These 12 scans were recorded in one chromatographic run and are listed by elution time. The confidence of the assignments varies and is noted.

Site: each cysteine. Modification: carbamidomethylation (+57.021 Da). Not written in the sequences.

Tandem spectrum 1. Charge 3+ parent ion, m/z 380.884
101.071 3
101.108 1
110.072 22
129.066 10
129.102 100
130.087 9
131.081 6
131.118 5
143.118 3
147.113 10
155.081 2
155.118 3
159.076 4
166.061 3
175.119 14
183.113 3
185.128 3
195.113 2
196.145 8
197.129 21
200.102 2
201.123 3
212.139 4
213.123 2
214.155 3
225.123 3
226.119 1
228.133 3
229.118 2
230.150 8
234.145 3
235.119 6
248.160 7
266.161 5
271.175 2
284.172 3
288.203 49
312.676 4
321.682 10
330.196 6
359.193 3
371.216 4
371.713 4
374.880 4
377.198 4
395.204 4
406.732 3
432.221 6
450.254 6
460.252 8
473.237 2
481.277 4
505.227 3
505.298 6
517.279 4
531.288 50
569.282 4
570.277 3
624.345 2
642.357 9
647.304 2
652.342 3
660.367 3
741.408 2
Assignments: 129.10 y1-H2O+; 110.07 imm H; 147.11 y1+; 321.68 y5++; 642.36 y5+; 130.09 y1-NH3+; 230.15 y2-H2O+; 248.16 y2+; 450.25 y8++; 505.30 y4+; 374.88 precursor-H2O+++; 371.22 y6++; 481.28 b5-H2O+; 395.20 int. HKE; 312.68 y5-H2O++; 101.07 a1+; 225.12 b2-NH3+; 214.16 a2+; 406.73 y7++; 359.19 y3-H2O+; 624.35 y5-H2O+; 101.11 imm K
ID: QISAVHKETK
Certainty: very strong
Lower-ranked matches: none found
Matched intensity: 45%; Precursor neutral mass: 1139.630 Da

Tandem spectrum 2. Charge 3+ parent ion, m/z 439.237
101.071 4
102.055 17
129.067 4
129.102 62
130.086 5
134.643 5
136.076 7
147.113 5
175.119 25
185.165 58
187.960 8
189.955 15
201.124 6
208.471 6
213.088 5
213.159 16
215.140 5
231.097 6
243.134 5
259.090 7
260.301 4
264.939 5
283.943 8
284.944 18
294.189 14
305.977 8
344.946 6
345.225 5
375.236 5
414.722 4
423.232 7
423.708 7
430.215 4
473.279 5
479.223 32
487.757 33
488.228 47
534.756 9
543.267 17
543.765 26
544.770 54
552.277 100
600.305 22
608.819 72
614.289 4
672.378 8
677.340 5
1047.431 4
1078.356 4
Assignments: 552.28 y8++; 608.82 y9++; 129.10 y1-H2O+; 185.17 a2+; 487.76 y7++; 543.77 y8-NH3++; 600.31 y9-NH3++; 102.06 imm E; 543.27 y8-H2O++; 213.16 b2+; 294.19 y4++; 423.23 y6++; 259.09 int. EE; 231.10 int. EE-CO; 215.14 int. LE-CO; 243.13 int. LE; 130.09 y1-NH3+; 147.11 y1+; 101.07 imm Q; 414.72 y6-NH3++
ID: VLEEEEQRRK
Certainty: very strong
Lower-ranked matches: none found
Matched intensity: 60%; Precursor neutral mass: 1314.689 Da

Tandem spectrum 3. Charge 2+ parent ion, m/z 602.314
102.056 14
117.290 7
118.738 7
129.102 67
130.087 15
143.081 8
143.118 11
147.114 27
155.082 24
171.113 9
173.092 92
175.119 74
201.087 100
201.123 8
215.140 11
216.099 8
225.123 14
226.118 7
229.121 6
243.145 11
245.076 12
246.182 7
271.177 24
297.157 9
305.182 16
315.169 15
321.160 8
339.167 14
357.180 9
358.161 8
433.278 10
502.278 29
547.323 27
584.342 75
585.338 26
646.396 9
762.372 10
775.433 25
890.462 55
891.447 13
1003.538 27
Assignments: 201.09 b2+; 173.09 a2+; 129.10 y1-H2O+; 890.46 y8+; 502.28 y9++; 547.32 y5+; 147.11 y1+; 1003.54 y9+; 775.43 y7+; 305.18 y3+; 130.09 y1-NH3+; 102.06 imm E; 245.08 int. DE; 243.15 int. NK; 433.28 y4+; 646.40 y6+; 358.16 int. ELD; 201.12 y2-NH3+; 229.12 int. LD
ID: AELDEVNKSAK
Certainty: very strong
Lower-ranked matches: none found
Matched intensity: 59%; Precursor neutral mass: 1202.613 Da

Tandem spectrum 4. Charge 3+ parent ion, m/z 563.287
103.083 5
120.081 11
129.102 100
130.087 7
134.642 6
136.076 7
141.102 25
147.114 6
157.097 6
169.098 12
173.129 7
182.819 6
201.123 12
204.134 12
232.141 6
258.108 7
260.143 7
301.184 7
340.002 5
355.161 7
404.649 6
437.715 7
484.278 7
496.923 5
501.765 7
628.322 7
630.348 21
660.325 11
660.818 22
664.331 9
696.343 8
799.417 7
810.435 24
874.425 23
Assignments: 129.10 y1-H2O+; 810.44 y8-CH4SO+; 874.43 y8+; 630.35 y6+; 201.12 b2+; 204.13 y2+; 660.33 y12++; 628.32 y12-CH4SO++; 130.09 y1-NH3+; 173.13 a2+; 501.77 y9++; 258.11 int. AGE; 437.72 y8++; 355.16 int. PAGE; 147.11 y1+
ID: LSPAGEMKPM(ox)PLSEGK
Certainty: strong
Lower-ranked matches: none found
Matched intensity: 61%; Precursor neutral mass: 1686.839 Da

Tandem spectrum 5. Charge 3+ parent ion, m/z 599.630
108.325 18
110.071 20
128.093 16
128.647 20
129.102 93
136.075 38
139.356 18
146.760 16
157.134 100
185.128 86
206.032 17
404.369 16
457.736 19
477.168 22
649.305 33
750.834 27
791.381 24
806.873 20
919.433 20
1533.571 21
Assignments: 157.13 a2+; 129.10 y1-H2O+; 185.13 b2+; 136.08 imm Y; 649.31 y10++; 791.38 y6+; 919.43 y7+; 806.87 y13++
ID: ALLAMYTNQAEQCRK
Certainty: strong
Lower-ranked matches: none found
Matched intensity: 64%; Precursor neutral mass: 1795.868 Da

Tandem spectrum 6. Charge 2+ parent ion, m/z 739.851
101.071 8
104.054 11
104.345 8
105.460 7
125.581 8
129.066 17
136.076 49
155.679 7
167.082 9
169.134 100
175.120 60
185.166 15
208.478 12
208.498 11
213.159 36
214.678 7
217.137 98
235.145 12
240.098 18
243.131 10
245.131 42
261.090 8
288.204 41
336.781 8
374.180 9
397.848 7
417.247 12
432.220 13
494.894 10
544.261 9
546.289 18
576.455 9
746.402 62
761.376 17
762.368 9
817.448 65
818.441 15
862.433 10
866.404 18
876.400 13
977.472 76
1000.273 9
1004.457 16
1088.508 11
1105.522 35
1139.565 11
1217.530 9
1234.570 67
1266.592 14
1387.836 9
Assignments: 217.14 a2+; 977.47 y8+; 1234.57 y10+; 817.45 y7+; 746.40 y6+; 175.12 y1+; 245.13 b2+; 288.20 y2+; 1105.52 y9+; 546.29 y4+; 417.25 y3+; 1088.51 y9-NH3+; 104.05 imm M; 374.18 b3+; 1217.53 y10-NH3+; 544.26 y9-H2O++; 261.09 int. ME; 101.07 imm Q
ID: LMEQCASLEELR
Certainty: very strong
Lower-ranked matches: none found
Matched intensity: 56%; Precursor neutral mass: 1477.687 Da

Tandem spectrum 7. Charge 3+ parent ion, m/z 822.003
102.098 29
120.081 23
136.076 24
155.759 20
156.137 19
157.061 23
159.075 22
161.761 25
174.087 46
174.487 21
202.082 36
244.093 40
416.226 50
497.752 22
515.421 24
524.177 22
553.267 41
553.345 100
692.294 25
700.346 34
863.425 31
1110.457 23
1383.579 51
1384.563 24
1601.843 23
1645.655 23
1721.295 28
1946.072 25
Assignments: 1383.58 y12+; 416.23 y4+; 174.09 a2+; 244.09 int. ADG; 202.08 b2+; 700.35 y6+; 863.43 y7+; 692.29 y12++; 136.08 imm Y; 1110.46 y9+; 1645.66 y14+; 120.08 imm F; 159.08 int. SA
ID: NSADGLNM(ox)FDGTDSCYFHSGPR
Certainty: strong
Lower-ranked matches: none found
Matched intensity: 49%; Precursor neutral mass: 2462.987 Da

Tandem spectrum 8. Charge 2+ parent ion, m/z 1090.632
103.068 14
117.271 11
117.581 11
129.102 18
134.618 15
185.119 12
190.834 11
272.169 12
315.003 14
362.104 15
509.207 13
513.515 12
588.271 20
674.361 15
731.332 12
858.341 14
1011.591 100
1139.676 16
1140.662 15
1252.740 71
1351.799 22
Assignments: 1011.59 y9+; 1252.74 y11+; 1351.80 y12+; 588.27 b5+; 1139.68 y10+; 272.17 y2+
ID: LLMDDLKVLQPTVFPVVPR
Certainty: strong
Lower-ranked matches: none found
Matched intensity: 55%; Precursor neutral mass: 2179.249 Da

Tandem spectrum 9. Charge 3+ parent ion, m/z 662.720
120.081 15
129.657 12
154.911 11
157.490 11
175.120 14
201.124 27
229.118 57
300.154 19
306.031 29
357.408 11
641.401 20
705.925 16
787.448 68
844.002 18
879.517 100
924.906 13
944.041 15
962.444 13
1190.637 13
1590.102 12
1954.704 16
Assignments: 879.52 y15++; 787.45 y13++; 229.12 b2+; 201.12 a2+; 641.40 y11++; 300.15 b3+; 844.00 y14++; 705.93 y12++; 944.04 y16++; 175.12 y1+
ID: VEALYELLRDQVLGVLR
Certainty: strong
Lower-ranked matches: none found
Matched intensity: 69%; Precursor neutral mass: 1985.138 Da

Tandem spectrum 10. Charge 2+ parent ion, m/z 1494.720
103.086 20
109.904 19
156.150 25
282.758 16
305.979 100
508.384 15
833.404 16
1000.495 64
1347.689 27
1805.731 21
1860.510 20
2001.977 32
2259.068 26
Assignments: 1000.50 y8+; 2001.98 y17+; 1347.69 y11+; 2259.07 y19+
ID: ATENTVNPCPDDTLISFLPLAHMFER
Certainty: weak
Lower-ranked matches: none found
Precursor neutral mass: 2987.425 Da

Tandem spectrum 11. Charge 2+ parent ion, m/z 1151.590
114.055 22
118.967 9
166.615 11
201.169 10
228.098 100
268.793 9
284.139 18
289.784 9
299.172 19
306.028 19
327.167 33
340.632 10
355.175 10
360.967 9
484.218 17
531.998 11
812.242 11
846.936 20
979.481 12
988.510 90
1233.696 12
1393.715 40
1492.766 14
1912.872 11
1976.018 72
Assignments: 228.10 b2+; 988.51 y17++; 1976.02 y17+; 1393.72 y12+; 327.17 b3+; 114.06 b1+; 846.94 y15++; 299.17 a3+; 284.14 int. PW; 484.22 int. PWAE; 1233.70 y11+; 355.18 int. PWA
ID: (ac)-ANVPWAEVCEKFQAALALSR
Certainty: strong
Lower-ranked matches: none found
Matched intensity: 76%; Precursor neutral mass: 2301.165 Da

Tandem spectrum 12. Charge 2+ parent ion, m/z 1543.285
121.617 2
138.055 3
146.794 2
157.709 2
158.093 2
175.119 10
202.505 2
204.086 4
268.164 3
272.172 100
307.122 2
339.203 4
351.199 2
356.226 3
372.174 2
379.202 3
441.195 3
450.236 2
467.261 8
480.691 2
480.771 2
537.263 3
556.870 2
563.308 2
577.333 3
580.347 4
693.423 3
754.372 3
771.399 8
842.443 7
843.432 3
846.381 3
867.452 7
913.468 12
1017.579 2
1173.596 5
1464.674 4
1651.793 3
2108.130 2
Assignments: 272.17 y2+; 913.47 y9+; 175.12 y1+; 771.40 y7+; 467.26 int. PGLAQ; 867.45 b9+; 842.44 y8+; 1173.60 y11+; 580.35 int. PGLAQL; 339.20 int. PGLA; 754.37 b8+; 537.26 b6-H2O+; 268.16 int. PGL; 158.09 y1-NH3+
ID: ASEPGLAQLLVDQIYENAM(ox)IAAGLVDDPR
Certainty: strong
Lower-ranked matches: none found
Matched intensity: 73%; Precursor neutral mass: 3084.555 Da

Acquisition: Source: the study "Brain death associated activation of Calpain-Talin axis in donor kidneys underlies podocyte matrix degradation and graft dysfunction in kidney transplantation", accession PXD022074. In terms of species, the sample is from Homo sapiens. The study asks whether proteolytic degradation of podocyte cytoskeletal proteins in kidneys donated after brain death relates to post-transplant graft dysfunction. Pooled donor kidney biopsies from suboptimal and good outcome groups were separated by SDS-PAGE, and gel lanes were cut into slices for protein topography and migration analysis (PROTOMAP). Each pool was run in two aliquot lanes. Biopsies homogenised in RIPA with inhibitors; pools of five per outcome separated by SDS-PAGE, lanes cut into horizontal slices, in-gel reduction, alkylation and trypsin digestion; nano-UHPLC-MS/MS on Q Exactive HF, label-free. The digest was prepared with trypsin. Spectra from Q Exactive HF.